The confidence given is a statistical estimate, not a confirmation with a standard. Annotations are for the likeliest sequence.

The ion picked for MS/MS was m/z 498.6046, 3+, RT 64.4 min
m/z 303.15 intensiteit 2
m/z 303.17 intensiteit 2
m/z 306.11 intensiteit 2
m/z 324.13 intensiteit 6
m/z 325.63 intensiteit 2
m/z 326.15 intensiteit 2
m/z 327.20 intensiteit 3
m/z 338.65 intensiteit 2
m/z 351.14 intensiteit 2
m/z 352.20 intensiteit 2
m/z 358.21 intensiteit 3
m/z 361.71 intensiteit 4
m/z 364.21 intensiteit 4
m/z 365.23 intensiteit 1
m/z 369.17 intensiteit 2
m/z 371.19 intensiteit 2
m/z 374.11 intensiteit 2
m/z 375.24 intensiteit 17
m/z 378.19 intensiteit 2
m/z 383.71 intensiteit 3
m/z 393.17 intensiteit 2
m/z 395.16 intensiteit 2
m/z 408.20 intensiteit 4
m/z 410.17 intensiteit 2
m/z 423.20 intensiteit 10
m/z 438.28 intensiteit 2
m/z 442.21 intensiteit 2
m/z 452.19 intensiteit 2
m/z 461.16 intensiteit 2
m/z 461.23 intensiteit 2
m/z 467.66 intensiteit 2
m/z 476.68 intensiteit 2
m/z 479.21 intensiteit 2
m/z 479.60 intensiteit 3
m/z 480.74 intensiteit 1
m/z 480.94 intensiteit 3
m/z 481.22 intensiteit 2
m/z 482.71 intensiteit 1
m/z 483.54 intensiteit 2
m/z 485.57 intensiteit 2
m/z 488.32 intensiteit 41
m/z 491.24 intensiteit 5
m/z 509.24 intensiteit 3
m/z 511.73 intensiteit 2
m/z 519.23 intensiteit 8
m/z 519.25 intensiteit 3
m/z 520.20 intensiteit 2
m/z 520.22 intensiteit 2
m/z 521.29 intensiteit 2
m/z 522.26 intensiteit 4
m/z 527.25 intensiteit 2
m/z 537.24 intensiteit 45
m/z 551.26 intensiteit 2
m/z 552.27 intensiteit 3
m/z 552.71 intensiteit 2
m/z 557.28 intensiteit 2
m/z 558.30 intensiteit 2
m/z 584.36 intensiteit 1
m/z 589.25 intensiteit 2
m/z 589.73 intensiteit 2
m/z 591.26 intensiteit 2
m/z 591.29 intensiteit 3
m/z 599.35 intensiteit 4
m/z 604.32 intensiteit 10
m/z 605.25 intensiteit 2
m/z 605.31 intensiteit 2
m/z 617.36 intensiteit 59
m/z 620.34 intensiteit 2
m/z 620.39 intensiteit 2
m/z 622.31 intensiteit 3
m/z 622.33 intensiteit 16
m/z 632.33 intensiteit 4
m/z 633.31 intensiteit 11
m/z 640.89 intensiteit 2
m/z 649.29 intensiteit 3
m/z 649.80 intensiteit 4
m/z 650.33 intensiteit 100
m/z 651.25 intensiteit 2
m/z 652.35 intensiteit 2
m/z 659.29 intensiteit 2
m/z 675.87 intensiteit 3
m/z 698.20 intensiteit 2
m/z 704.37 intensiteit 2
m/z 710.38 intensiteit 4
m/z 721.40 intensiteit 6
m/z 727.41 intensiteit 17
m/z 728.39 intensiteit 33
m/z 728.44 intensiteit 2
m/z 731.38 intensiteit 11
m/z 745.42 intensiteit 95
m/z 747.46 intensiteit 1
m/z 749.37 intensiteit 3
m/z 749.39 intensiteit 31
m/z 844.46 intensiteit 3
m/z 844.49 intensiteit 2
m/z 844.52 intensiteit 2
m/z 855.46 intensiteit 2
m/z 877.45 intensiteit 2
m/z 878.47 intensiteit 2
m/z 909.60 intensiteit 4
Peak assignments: 375.24 = y3+ +LSR, 488.32 = y4+ +L, 617.36 = y5+ +E, 745.42 = y6+ +Q, 844.49 = y7+ +V, 324.13 = b3+ +EGH, 423.20 = b4+ +V, 537.24 = b5+ +N, 650.33 = b6+ +I, 749.39 = b7+ +V, 877.45 = b8+ +Q, 358.21 = y3-NH3+, 599.35 = y5-H2O+, 727.41 = y6-H2O+, 728.39 = y6-NH3+, 364.21 = y6-H2O++, 519.23 = b5-H2O+, 520.22 = b5-NH3+, 633.31 = b6-NH3+, 731.38 = b7-H2O+, 509.24 = a5+, 622.33 = a6+, 721.40 = a7+, 327.20 = internal-VNI, 408.20 = internal-GHVN
Sequences that fit:
1. EGHVNIVQELLSR | high, 90%
PTMs: none; Chemical formula: C64H108N20O21; Matched intensity: 76%; Observed mass: 1492.792 Da; Order not shown by the fragments: E1-H3, L11-R13

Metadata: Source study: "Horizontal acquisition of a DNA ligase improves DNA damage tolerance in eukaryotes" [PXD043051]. The sample was prepared from Adineta vaga. Sample conditions: material: whole animal soluble protein extract. For digestion, trypsin was used. Recorded on timsTOF Pro.